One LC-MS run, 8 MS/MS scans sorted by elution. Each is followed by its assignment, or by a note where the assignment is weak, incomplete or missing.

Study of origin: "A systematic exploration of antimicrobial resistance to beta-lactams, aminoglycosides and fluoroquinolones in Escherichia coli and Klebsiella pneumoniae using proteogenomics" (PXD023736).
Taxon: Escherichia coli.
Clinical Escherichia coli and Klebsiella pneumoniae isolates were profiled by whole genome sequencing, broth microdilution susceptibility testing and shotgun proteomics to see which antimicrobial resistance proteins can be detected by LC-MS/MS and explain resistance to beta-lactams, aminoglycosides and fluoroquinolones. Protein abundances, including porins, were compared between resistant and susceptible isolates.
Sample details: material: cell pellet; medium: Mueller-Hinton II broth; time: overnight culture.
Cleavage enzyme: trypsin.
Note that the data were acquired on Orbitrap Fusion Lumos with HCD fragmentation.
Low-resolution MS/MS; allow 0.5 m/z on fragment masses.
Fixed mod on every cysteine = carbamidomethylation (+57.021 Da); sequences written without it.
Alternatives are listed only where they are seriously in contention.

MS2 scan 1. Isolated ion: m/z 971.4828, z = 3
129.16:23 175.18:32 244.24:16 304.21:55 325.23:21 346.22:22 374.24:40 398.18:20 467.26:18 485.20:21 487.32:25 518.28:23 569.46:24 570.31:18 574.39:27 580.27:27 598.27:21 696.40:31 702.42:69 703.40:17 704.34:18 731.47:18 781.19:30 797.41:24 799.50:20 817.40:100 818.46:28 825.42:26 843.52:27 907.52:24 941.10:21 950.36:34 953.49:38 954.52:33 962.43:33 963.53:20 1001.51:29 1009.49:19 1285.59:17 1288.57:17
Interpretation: no confident match
Measured neutral mass: 2911.427 Da

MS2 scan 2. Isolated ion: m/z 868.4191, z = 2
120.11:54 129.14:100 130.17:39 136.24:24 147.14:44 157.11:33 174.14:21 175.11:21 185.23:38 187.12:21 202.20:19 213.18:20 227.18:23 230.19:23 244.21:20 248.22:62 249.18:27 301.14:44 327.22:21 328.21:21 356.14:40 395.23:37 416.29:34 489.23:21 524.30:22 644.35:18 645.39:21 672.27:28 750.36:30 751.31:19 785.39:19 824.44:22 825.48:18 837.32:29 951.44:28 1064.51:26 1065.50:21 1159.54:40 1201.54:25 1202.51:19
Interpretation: GVSTW[Trp->Kynurenin]HLNSPEEFTK [very likely, 90%]
Error: +1.3 ppm
Source protein: Hydrogenase-2 large chain (hybC, P0ACE1)
Residues: 136-150
Measured neutral mass: 1734.824 Da
Annotated peaks:
147.14	y(1)
248.22	y(2)
395.23	y(3)
524.30	y(4)
750.36	y(6)
837.32	y(7)
951.44	y(8)
1064.51	y(9)
1201.54	y(10)
157.11	b(2)
244.21	b(3)
672.27	b(6)
785.39	b(7)
230.19	y(2)-H2O
327.22	b(4)-H2O
129.14	a(2)
644.35	a(6)
120.11	immonium F
1202.51	y(10) 13C

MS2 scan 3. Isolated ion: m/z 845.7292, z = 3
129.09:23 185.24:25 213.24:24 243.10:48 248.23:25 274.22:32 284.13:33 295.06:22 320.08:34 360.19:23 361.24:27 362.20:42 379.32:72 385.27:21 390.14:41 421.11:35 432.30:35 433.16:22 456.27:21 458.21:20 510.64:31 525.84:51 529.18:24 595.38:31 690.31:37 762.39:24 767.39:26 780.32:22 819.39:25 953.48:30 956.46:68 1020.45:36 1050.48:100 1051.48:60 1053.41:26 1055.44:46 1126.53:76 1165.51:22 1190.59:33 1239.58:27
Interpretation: IVMM[Dioxidation]SSVTGDM[Oxidation]VADPGETAYALTK [long shot, 20%] / IVM[Dioxidation]MSSVTGDM[Oxidation]VADPGETAYALTK [long shot, 15%] / other [likely, 65%]
Measured neutral mass: 2534.166 Da
Annotated peaks, taking the likeliest candidate:
248.23	y(2)
361.24	y(3)
432.30	y(4)
595.38	y(5)
767.39	y(7)
953.48	y(9)
1050.48	y(10)
525.84	y(10)++
1165.51	y(11)
213.24	b(2)
780.32	b(7)
1053.41	b(10)
129.09	y(1)-H2O
762.39	b(7)-H2O
185.24	a(2)
1051.48	y(10) 13C

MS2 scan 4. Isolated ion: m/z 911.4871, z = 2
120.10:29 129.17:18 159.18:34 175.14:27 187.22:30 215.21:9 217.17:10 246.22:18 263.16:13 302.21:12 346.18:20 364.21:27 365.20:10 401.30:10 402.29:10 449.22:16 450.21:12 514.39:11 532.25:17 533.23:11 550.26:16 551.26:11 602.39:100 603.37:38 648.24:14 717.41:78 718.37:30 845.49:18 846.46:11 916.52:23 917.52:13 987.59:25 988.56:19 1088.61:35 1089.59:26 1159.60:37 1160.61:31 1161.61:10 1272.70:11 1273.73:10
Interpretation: SVFDTLATAAKN[Deamidated]GTAVVR [very likely, 95%]
Error: -2.0 ppm
Source protein: asparaginase (ansB, A0A9Q6ZPE1)
Residues: 274-291
Measured neutral mass: 1820.960 Da
Annotated peaks:
175.14	y(1)
602.39	y(6)
717.41	y(7)
845.49	y(8)
916.52	y(9)
987.59	y(10)
1088.61	y(11)
1159.60	y(12)
1272.70	y(13)
187.22	b(2)
449.22	b(4)
550.26	b(5)
532.25	b(5)-H2O
159.18	a(2)
120.10	immonium F
603.37	y(6) 13C
718.37	y(7) 13C
846.46	y(8) 13C
917.52	y(9) 13C
988.56	y(10) 13C
1089.59	y(11) 13C
1160.61	y(12) 13C
1273.73	y(13) 13C

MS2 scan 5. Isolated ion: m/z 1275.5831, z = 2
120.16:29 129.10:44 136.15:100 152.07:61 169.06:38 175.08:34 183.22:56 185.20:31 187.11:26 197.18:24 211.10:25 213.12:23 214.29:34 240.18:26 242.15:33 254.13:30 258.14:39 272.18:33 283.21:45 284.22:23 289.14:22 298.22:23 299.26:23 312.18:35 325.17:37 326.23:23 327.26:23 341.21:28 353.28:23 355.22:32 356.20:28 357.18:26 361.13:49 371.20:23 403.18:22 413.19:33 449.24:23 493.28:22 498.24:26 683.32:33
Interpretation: unidentified
Measured neutral mass: 2549.152 Da

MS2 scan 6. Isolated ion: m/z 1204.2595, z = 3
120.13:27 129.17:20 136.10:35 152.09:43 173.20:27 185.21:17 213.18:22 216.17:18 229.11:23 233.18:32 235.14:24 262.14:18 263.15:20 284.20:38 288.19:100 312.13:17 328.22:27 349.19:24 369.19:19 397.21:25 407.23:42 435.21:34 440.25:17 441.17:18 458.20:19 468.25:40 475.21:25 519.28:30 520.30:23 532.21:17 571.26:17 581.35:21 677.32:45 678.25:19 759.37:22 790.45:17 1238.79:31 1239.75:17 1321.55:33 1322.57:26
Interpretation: TADFINNVM[Oxidation]IPDALAIGQFNKPW[Dioxidation]SEIGTGLSDK [long shot, 35%] / other [likely, 65%]
Measured neutral mass: 3609.757 Da
Annotated peaks:
262.14	y(2)
349.19	y(3)
519.28	y(5)
677.32	y(7)
790.45	y(8)
1321.55	y(12)
1238.79	y(23)++
173.20	b(2)
288.19	b(3)
435.21	b(4)
129.17	y(1)-H2O
759.37	b(7)-NH3
407.23	a(4)
120.13	immonium F
678.25	y(7) 13C
1322.57	y(12) 13C

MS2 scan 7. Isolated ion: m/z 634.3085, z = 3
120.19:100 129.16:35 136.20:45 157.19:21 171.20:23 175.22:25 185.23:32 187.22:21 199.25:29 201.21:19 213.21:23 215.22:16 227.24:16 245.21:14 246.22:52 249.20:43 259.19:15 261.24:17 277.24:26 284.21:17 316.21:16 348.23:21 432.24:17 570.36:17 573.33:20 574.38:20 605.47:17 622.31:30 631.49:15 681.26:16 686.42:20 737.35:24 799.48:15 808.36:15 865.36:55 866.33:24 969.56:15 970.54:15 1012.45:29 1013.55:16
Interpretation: YLAIADELFGADW[Trp->Kynurenin]ADAR [very likely, 90%]
Error: +1.8 ppm
Source protein: Deoxyribose-phosphate aldolase (deoC, Q8XB36)
Residues: 215-231
Measured neutral mass: 1899.904 Da
Annotated peaks:
175.22	y(1)
246.22	y(2)
432.24	y(4)
622.31	y(5)
737.35	y(6)
808.36	y(7)
865.36	y(8)
1012.45	y(9)
277.24	b(2)
348.23	b(3)
157.19	y(1)-H2O
259.19	b(2)-H2O
631.49	b(12)-H2O++
249.20	a(2)
120.19	immonium F
136.20	immonium Y
866.33	y(8) 13C
1013.55	y(9) 13C

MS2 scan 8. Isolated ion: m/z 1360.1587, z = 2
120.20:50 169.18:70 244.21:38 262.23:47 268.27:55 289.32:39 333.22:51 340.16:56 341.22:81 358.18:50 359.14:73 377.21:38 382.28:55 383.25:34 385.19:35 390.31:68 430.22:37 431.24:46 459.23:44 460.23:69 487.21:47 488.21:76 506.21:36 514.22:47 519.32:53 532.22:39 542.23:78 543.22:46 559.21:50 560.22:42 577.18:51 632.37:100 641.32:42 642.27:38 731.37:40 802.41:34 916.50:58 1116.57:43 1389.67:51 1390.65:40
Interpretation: ENN[Deamidated]FALPAVNCVGTDSINAVLETAAK [toss-up, 55%] / EN[Deamidated]NFALPAVNCVGTDSINAVLETAAK [long shot, 30%]
Source protein: Fructose-bisphosphate aldolase class 2 (fbaA, P0AB72)
Residues: 27-52
Measured neutral mass: 2718.303 Da
Annotated peaks, taking the likeliest candidate:
289.32	y(3)
390.31	y(4)
519.32	y(5)
632.37	y(6)
731.37	y(7)
802.41	y(8)
916.50	y(9)
1116.57	y(11)
1389.67	y(14)
244.21	b(2)
359.14	b(3)
506.21	b(4)
577.18	b(5)
488.21	b(4)-H2O
559.21	b(5)-H2O
120.20	immonium F
1390.65	y(14) 13C